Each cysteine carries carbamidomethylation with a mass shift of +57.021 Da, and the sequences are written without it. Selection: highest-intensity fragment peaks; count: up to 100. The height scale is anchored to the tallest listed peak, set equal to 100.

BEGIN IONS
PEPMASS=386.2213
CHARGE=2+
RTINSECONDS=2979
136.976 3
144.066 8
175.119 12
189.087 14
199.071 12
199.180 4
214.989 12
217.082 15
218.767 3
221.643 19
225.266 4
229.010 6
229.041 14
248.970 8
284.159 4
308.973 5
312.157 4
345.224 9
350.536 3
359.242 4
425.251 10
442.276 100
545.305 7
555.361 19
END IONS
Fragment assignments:
175.119,y1
345.224,y3
442.276,y4
221.643,y4^2
555.361,y5
217.082,b2
425.251,y4-17
199.071,b2-18
312.157,b3-18
189.087,a2
Best match: DTLPGLR
Assignment confidence: 98%
Modifications: none
Molecular formula: C33H58N10O11
Precursor mass error: -0.8 ppm
Matched intensity: 72%
Bond coverage: 4 of 6
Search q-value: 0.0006
Source protein: Dynamin-1 (DNM1, Q05193)
Location: 291-297
Organism: Homo sapiens

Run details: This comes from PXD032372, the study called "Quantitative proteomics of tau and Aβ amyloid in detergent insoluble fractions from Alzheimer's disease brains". Material from Homo sapiens was analysed. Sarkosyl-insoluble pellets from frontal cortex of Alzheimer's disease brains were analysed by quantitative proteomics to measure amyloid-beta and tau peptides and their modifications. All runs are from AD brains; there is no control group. Recorded for this sample: material: frontal cortex; clinical group: Alzheimer's disease. Protease used: trypsin. Instrument used: Orbitrap Eclipse. Fragmentation used: HCD.